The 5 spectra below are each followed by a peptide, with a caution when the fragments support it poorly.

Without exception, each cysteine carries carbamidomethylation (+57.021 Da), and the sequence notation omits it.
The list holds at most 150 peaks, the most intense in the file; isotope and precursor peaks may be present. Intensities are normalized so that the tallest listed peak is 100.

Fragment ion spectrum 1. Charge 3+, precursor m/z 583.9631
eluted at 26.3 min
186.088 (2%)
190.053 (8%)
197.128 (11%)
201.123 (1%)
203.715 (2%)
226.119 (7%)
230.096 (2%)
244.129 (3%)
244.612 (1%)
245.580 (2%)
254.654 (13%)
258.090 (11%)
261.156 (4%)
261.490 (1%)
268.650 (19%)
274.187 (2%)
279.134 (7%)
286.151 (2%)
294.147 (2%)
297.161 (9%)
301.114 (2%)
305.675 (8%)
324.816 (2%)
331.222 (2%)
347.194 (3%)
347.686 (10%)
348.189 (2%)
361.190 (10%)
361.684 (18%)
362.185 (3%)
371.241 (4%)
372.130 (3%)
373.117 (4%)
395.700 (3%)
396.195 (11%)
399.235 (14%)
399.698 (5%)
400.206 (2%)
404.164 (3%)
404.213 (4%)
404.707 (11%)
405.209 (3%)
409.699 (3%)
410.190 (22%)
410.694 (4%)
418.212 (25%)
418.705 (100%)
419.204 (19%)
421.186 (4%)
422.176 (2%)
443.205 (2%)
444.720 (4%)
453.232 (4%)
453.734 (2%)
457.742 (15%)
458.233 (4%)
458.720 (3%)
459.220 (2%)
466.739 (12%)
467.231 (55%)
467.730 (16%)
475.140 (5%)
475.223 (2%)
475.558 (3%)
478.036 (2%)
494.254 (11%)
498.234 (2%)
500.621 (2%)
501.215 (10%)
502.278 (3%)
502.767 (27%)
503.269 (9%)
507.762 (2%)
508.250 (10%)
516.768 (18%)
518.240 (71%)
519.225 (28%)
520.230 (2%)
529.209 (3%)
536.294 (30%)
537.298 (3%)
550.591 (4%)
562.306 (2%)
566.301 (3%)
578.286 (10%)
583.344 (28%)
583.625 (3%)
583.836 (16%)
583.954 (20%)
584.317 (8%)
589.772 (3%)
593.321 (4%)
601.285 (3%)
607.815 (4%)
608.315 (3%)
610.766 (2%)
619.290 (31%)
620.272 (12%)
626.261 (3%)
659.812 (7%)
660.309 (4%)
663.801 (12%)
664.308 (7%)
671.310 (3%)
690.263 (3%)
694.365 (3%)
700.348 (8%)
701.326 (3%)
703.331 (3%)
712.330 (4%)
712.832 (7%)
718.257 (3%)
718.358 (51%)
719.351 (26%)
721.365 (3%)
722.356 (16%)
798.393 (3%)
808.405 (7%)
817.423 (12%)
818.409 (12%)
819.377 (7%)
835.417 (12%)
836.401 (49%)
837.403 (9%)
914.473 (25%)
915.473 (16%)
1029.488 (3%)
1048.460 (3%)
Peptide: RELHGQ[Deamidated]NPVVTPCNK, 0.75; alternatively RELHGQN[Deamidated]PVVTPCNK, 0.20
These differ only in where the modification sits.
Fragment annotation, taking the likeliest candidate:
261.156,y2 +NK
421.186,y3 +C
518.240,y4 +P
619.290,y5 +T
718.358,y6 +V
817.423,y7 +V
914.473,y8 +P
457.742,y8(2+)
286.151,b2 +RE
399.235,b3 +L
536.294,b4 +H
268.650,b4(2+)
593.321,b5 +G
297.161,b5(2+)
722.356,b6 +Q[Deamidated]
361.684,b6(2+)
836.401,b7 +N
418.705,b7(2+)
467.231,b8(2+) +P
516.768,b9(2+) +V
566.301,b10(2+) +V
244.129,y2-NH3
404.164,y3-NH3
501.215,y4-NH3
601.285,y5-H2O
700.348,y6-H2O
701.326,y6-NH3
400.206,y7-H2O(2+)
819.377,b7-NH3
409.699,b7-H2O(2+)
410.190,b7-NH3(2+)
458.720,b8-NH3(2+)
507.762,b9-H2O(2+)
508.250,b9-NH3(2+)
607.815,b11-H2O(2+)
371.241,a3
694.365,a6
808.405,a7
578.286,precursor-NH3(3+)
197.128,PV internal
201.123,VT internal
230.096,PC-CO internal
258.090,PC internal
301.114,GQ[Deamidated]N internal
362.185,b6(2+) 13C
410.694,b7-NH3(2+) 13C
419.204,b7(2+) 13C
459.220,b8-NH3(2+) 13C
467.730,b8(2+) 13C
537.298,b4 13C
608.315,b11-H2O(2+) 13C
837.403,b7 13C
915.473,y8 13C

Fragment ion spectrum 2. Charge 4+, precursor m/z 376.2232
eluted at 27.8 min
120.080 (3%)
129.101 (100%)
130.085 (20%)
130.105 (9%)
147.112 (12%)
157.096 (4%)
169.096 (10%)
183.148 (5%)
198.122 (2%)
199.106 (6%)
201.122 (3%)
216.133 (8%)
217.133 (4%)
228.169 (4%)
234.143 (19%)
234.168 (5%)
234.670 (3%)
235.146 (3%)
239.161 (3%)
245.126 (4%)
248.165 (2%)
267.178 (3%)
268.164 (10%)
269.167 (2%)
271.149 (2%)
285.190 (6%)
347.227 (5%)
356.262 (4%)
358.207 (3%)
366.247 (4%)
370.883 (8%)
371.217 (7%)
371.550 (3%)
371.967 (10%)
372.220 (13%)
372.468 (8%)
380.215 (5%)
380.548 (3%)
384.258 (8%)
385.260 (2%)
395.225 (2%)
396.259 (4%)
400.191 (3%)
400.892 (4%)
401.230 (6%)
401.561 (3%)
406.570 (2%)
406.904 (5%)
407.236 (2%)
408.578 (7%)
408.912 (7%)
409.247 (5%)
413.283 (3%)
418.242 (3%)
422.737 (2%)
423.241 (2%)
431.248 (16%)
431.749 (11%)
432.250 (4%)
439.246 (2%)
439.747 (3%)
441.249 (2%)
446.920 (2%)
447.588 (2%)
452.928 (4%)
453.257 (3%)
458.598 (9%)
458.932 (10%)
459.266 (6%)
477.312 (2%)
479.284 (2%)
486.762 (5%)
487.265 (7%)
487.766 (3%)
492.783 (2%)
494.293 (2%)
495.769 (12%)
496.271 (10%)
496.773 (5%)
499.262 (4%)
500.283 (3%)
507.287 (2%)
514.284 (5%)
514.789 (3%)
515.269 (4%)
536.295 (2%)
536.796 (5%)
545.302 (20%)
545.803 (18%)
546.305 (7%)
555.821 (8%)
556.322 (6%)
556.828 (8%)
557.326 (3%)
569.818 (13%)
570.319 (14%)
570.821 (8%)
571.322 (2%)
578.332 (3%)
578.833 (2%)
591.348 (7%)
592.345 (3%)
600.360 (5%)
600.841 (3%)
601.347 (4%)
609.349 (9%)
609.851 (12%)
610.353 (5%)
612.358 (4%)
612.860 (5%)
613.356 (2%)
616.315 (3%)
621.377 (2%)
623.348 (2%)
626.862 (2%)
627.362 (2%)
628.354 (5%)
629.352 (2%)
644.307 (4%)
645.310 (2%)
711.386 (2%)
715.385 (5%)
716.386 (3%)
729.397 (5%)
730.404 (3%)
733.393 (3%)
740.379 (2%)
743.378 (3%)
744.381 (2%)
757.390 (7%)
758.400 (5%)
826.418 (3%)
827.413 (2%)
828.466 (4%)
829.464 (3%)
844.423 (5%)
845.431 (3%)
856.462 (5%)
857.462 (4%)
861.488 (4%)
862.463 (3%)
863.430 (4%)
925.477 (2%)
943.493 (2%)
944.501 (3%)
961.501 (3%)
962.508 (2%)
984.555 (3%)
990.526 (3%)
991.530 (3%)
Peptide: KGVKVENRPFLSK, 0.99
Fragment annotation:
147.112,y1 +K
234.143,y2 +S
347.227,y3 +L
494.293,y4 +F
591.348,y5 +P
861.488,y7 +NR
431.248,y7(2+)
990.526,y8 +E
495.769,y8(2+)
545.302,y9(2+) +V
609.349,y10(2+) +K
406.570,y10(3+)
458.598,y12(3+) +GV
285.190,b3 +KGV
413.283,b4 +K
578.332,b10(2+)
129.101,y1-H2O
130.085,y1-NH3
216.133,y2-H2O
422.737,y7-NH3(2+)
486.762,y8-H2O(2+)
536.295,y9-H2O(2+)
600.841,y10-NH3(2+)
169.096,b2-NH3
267.178,b3-H2O
268.164,b3-NH3
396.259,b4-NH3
248.165,b5-NH3(2+)
569.818,b10-NH3(2+)
371.967,precursor-NH3(4+)
358.207,PFL internal
384.258,GVKV internal
400.191,ENR internal
401.230,RPF internal
499.262,VENR internal
515.269,NRPF internal
120.080,Imm-F
130.105,y1-H2O 13C
235.146,y2 13C
269.167,b3-NH3 13C
372.220,precursor-NH3(4+) 13C
372.468,precursor-NH3(4+) 13C2
385.260,GVKV internal 13C
423.241,y7-NH3(2+) 13C
431.749,y7(2+) 13C
432.250,y7(2+) 13C2
458.932,y12(3+) 13C
459.266,y12(3+) 13C2
496.271,y8(2+) 13C
496.773,y8(2+) 13C2
545.803,y9(2+) 13C
546.305,y9(2+) 13C2
570.319,b10-NH3(2+) 13C
570.821,b10-NH3(2+) 13C2
571.322,b10-NH3(2+) 13C3
578.833,b10(2+) 13C
609.851,y10(2+) 13C
610.353,y10(2+) 13C2
991.530,y8 13C

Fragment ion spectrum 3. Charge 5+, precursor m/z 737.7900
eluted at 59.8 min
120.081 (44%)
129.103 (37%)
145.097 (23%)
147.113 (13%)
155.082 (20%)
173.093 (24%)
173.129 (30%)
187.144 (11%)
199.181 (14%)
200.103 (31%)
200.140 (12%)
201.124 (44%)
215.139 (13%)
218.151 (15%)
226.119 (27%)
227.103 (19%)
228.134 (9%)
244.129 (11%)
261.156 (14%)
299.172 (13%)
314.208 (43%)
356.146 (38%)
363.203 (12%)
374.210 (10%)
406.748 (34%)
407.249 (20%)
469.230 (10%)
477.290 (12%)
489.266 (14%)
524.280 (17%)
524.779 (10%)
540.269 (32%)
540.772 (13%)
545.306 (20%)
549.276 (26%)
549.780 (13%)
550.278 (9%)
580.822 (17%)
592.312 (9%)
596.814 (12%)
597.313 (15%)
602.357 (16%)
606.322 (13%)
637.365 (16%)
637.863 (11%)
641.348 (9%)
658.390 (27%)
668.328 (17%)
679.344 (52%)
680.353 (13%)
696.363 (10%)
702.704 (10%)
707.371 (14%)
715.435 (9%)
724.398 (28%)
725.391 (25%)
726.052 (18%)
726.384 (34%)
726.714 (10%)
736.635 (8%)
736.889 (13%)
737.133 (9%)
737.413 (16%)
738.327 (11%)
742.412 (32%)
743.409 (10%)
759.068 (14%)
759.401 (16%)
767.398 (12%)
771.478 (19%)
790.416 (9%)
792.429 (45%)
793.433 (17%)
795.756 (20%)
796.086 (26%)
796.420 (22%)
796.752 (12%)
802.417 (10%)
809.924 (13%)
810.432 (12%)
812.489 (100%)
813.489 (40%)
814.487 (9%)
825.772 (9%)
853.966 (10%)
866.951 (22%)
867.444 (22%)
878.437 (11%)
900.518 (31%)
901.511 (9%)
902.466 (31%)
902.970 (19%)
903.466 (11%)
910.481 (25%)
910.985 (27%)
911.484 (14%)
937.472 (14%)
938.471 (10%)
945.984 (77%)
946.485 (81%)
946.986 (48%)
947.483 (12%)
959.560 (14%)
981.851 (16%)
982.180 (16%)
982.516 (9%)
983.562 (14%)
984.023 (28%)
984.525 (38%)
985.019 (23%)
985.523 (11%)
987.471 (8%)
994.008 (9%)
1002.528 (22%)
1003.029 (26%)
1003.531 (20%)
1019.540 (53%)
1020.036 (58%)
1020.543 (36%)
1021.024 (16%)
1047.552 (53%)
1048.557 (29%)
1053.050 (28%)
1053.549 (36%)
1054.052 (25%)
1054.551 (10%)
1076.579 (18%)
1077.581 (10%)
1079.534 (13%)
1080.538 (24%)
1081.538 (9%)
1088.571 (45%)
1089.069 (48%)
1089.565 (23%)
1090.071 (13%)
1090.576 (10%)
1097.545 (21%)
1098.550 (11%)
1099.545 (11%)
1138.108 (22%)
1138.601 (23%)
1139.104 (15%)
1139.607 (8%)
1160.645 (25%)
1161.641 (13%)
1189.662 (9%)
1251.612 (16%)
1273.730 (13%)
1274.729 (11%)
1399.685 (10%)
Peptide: QSKPVTTPEEIAQVATISANGDKEIGNIISDAMKK selected as M+1, 0.85
Fragment annotation:
147.113,y1 +K
477.290,y4 +AMK
592.312,y5 +D
679.344,y6 +S
792.429,y7 +I
1076.579,y10 +GNI
1189.662,y11 +I
809.924,y15(2+)
866.951,y16(2+) +N
902.466,y17(2+) +A
945.984,y18(2+) +S
1002.528,y19(2+) +I
1053.050,y20(2+) +T
1088.571,y21(2+) +A
726.052,y21(3+)
1138.108,y22(2+) +V
759.068,y22(3+)
742.412,b7
1097.545,b10 +PEE
549.276,b10(2+)
641.348,b12(2+) +IA
790.416,b15(2+) +QVA
129.103,y1-H2O
937.472,y18-NH3(2+)
994.008,y19-NH3(2+)
724.398,b7-H2O
725.391,b7-NH3
1079.534,b10-H2O
540.269,b10-H2O(2+)
596.814,b11-H2O(2+)
597.313,b11-NH3(2+)
696.363,b13-H2O(2+)
299.172,AQV internal
314.208,IIS internal
356.146,PEE internal
469.230,PEEI internal
668.328,PEEIAQ internal
540.772,b10-H2O(2+) 13C
549.780,b10(2+) 13C
550.278,b10(2+) 13C2
680.353,y6 13C
726.384,y21(3+) 13C
726.714,y21(3+) 13C2
743.409,b7 13C
759.401,y22(3+) 13C
793.433,y7 13C
810.432,y15(2+) 13C
902.970,y17(2+) 13C
903.466,y17(2+) 13C2
946.485,y18(2+) 13C
946.986,y18(2+) 13C2
947.483,y18(2+) 13C3
1003.029,y19(2+) 13C
1003.531,y19(2+) 13C2
1053.549,y20(2+) 13C
1054.052,y20(2+) 13C2
1054.551,y20(2+) 13C3
1077.581,y10 13C
1080.538,b10-H2O 13C
1081.538,b10-H2O 13C2
1089.069,y21(2+) 13C
1089.565,y21(2+) 13C2
1090.071,y21(2+) 13C3
1098.550,b10 13C
1099.545,b10 13C2
1138.601,y22(2+) 13C
1139.104,y22(2+) 13C2
1139.607,y22(2+) 13C3

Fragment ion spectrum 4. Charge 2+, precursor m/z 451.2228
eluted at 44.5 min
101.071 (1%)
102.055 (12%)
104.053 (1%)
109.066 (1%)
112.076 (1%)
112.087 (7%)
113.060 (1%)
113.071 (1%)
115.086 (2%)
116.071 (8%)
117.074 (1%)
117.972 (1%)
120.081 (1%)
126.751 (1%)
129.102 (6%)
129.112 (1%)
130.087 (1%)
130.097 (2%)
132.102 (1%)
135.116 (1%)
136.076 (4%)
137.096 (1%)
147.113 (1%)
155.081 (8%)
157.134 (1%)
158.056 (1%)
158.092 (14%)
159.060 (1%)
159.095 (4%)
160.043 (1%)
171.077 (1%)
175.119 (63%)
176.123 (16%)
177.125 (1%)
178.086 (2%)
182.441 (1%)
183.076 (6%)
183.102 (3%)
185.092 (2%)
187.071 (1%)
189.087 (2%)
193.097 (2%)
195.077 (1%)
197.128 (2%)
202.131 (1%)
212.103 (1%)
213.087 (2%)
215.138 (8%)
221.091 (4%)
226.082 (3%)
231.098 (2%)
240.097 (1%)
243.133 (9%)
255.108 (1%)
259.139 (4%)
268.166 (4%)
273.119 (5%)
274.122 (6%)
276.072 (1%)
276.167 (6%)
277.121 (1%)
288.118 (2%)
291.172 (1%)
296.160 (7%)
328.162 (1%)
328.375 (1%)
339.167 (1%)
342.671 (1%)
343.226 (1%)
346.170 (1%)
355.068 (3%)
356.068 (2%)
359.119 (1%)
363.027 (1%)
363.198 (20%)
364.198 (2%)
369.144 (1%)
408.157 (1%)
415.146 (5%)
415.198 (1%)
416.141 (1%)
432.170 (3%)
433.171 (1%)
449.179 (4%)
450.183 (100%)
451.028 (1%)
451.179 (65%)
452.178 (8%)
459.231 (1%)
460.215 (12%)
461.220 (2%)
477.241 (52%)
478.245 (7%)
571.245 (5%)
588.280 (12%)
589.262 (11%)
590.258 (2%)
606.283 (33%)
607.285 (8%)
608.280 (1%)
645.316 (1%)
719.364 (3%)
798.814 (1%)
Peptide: [Gln->pyro-Glu]-QALENSTR, 0.99
Fragment annotation:
175.119,y1 +R
276.167,y2 +T
363.198,y3 +S
477.241,y4 +N
606.283,y5 +E
719.364,y6 +L
183.076,b2 +[Gln->pyro-Glu]-QA
296.160,b3 +L
158.092,y1-NH3
259.139,y2-NH3
346.170,y3-NH3
459.231,y4-H2O
460.215,y4-NH3
589.262,y5-NH3
155.081,a2
268.166,a3
171.077,ST-H2O internal
189.087,ST internal
215.138,LE-CO internal
243.133,LE internal
432.170,ENST internal
101.071,Imm-Q
102.055,Imm-E
112.087,Imm-R-NH3
159.095,y1-NH3 13C
176.123,y1 13C
177.125,y1 13C2
364.198,y3 13C
433.171,ENST internal 13C
461.220,y4-NH3 13C
478.245,y4 13C
607.285,y5 13C

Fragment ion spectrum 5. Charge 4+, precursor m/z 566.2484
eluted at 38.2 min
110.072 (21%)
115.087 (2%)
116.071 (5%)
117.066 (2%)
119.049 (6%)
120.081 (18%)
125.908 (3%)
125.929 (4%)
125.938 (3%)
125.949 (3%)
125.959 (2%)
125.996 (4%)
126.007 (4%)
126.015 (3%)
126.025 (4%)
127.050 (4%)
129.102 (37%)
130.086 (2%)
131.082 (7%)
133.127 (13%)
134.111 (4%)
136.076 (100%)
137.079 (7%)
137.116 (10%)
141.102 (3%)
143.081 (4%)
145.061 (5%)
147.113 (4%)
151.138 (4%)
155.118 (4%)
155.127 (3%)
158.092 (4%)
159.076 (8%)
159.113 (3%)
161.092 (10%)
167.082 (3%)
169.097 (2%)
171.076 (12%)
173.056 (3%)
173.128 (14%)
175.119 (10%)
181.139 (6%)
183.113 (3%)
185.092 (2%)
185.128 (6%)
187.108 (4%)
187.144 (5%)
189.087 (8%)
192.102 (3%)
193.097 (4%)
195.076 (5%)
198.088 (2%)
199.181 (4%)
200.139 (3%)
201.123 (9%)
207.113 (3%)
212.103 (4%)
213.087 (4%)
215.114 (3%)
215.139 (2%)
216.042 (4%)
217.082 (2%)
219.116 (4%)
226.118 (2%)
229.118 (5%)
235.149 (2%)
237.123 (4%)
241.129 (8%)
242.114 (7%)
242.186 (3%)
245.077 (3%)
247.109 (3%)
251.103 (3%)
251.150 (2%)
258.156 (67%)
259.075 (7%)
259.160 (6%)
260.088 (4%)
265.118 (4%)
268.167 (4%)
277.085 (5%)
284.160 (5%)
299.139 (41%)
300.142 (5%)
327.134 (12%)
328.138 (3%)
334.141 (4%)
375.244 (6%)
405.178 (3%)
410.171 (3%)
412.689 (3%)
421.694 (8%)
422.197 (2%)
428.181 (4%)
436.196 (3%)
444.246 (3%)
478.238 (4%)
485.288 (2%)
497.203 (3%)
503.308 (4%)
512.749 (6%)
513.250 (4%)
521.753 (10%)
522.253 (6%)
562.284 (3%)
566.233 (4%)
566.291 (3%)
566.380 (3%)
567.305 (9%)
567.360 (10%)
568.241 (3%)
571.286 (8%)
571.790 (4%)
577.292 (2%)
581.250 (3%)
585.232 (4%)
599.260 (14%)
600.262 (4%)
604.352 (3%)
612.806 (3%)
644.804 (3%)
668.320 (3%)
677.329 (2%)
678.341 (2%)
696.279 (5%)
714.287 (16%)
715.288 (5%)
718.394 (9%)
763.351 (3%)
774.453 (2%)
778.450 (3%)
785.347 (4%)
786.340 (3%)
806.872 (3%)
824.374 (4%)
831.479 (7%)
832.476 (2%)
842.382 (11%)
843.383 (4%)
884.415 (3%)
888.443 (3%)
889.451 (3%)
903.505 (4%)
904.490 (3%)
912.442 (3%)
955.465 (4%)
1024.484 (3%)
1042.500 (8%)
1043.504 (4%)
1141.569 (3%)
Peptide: YYTSASGDEM[Oxidation]VSLKDYCTR, 0.99
Fragment annotation:
175.119,y1 +R
436.196,y3 +CT
599.260,y4 +Y
714.287,y5 +D
842.382,y6 +K
421.694,y6(2+)
955.465,y7 +L
478.238,y7(2+)
1042.500,y8 +S
521.753,y8(2+)
1141.569,y9 +V
571.286,y9(2+)
644.804,y10(2+) +M[Oxidation]
327.134,b2 +YY
428.181,b3 +T
158.092,y1-NH3
258.156,y2-H2O
581.250,y4-H2O
696.279,y5-H2O
824.374,y6-H2O
412.689,y6-H2O(2+)
1024.484,y8-H2O
512.749,y8-H2O(2+)
562.284,y9-H2O(2+)
612.806,y10-CH4SO(2+)
786.340,y13-H2O(2+)
410.171,b3-H2O
497.203,b4-H2O
568.241,b5-H2O
299.139,a2
117.066,SG-CO internal
127.050,SG-H2O internal
131.082,SA-CO internal
145.061,SG internal
159.076,SA internal
159.113,VS-CO internal
161.092,TS-CO internal
169.097,VS-H2O internal
171.076,TS-H2O internal
173.056,GD internal
173.128,SL-CO internal
183.113,SL-H2O internal
187.108,VS internal
189.087,TS internal
201.123,SL internal
217.082,DE-CO internal
219.116,M[Oxidation]V-CO internal
237.123,YT-CO internal
242.186,LK internal
245.077,DE internal
247.109,M[Oxidation]V internal
259.075,EM[Oxidation]-H2O internal
260.088,SGD internal
265.118,YT internal
277.085,EM[Oxidation] internal
334.141,M[Oxidation]VS internal
444.246,SLKD internal
136.076,Imm-Y
137.079,Imm-Y 13C
259.160,y2-H2O 13C
300.142,a2 13C
328.138,b2 13C
422.197,y6(2+) 13C
513.250,y8-H2O(2+) 13C
522.253,y8(2+) 13C
571.790,y9(2+) 13C
600.262,y4 13C
715.288,y5 13C
843.383,y6 13C
1043.504,y8 13C

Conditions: Organism of origin: Homo sapiens. Enzyme: trypsin. Fragmentation | HCD.